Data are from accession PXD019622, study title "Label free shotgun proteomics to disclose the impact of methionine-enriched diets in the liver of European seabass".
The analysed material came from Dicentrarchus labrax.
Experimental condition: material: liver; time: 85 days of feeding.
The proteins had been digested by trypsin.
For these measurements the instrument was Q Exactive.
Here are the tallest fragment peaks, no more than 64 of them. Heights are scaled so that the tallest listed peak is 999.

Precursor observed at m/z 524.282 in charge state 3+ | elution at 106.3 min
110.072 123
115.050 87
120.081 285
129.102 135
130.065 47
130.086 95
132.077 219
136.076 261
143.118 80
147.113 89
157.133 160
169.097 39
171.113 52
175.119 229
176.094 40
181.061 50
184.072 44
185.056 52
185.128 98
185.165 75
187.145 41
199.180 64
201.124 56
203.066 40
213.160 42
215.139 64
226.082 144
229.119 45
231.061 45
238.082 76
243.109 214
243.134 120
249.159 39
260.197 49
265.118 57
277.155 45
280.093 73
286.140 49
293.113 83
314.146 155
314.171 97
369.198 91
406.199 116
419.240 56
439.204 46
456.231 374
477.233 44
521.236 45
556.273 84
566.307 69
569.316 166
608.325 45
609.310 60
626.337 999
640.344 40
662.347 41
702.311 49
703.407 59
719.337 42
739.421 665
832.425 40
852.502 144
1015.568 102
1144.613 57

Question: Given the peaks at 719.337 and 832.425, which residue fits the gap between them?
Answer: gap=113.088; residue=leucine or isoleucine (L/I); residue mass=113.084

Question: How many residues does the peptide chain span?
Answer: It has 14 residues.

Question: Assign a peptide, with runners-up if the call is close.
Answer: NQAIEYILGLSGHR (0.99)

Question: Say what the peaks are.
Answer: 626.337 [y6] | 739.421 [y7] | 456.231 [y4] | 136.076 [imm Y] | 175.119 [y1] | 243.109 [b2] | 569.316 [y5] | 157.133 [internal-AI-CO] | 314.146 [b3] | 226.082 [b2-NH3] | 852.502 [y8] | 110.072 [imm H] | 243.134 [internal-IE] | 406.199 [internal-IEY] | 1015.568 [y9] | 185.128 [internal-AI] | 314.171 [internal-AIE] | 369.198 [y3] | 556.273 [b5] | 293.113 [internal-EY] | 143.118 [internal-LG-CO] | 215.139 [internal-IE-CO] | 609.310 [y6-NH3] | 1144.613 [y10] | 265.118 [internal-EY-CO] | 201.124 [internal-LS] | 171.113 [internal-LG] | 702.311 [b6-NH3] | 439.204 [y4-NH3] | 277.155 [internal-YI] | 608.325 [y6-H2O] | 477.233 [internal-AIEY] | 719.337 [b6] | 832.425 [b7] | 249.159 [internal-YI-CO]

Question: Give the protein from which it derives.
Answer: Protein HGH1 homolog (hgh1, A0A8P4KCV3), residues 24 to 37.

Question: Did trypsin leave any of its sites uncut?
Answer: Missed sites: 0.